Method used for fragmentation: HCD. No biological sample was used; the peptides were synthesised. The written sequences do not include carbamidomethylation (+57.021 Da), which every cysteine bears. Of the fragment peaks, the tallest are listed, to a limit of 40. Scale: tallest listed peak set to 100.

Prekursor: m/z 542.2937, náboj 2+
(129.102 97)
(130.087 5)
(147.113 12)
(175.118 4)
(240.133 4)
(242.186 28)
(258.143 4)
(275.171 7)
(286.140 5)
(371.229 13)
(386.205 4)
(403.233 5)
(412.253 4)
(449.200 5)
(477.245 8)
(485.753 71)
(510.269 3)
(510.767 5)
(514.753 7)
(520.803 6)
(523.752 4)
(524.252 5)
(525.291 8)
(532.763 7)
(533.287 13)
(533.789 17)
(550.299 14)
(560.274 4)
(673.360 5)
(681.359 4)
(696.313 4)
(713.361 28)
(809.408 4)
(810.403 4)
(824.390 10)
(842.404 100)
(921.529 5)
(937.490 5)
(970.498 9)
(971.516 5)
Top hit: IKEYFQQK - 0.99
Chemical formula: C51H78N12O14 | Theoretical neutral mass: 1082.5760 Da | Matched intensity: 81% | Bond coverage: 7 of 7 | Measured neutral mass: 1082.573 Da
Peaks accounted for:
- y1-H2O, 129.102
- y1-NH3, 130.087
- y1, 147.113
- b2, 242.186
- y2-NH3, 258.143
- y2, 275.171
- b3, 371.229
- y3-NH3, 386.205
- y3, 403.233
- y7-NH3^2, 477.245
- y7^2, 485.753
- p-H2O^2, 533.287
- p-H2O^2 13C, 533.789
- y4, 550.299
- b5, 681.359
- y5, 713.361
- y6-H2O, 824.390
- y6, 842.404
- y7, 970.498